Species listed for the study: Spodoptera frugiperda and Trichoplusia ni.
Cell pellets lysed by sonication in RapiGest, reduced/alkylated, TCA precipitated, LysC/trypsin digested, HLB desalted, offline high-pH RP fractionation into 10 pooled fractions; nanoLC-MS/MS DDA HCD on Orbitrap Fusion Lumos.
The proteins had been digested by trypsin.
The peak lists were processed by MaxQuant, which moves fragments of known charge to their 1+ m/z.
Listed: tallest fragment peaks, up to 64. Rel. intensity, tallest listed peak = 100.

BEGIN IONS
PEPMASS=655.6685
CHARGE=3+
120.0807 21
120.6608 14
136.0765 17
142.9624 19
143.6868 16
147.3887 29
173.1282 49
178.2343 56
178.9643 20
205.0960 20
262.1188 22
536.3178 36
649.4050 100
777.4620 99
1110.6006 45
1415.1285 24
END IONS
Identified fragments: 120.0807 is immonium F, 536.3178 is y4, 649.4050 is y5, 777.4620 is y6
Putative peptide: QAVEDSAETSGLQLFITR
Posterior probability: 60%
Could also be: something unlisted (prob. 40%)
Precursor neutral mass: 1963.984 Da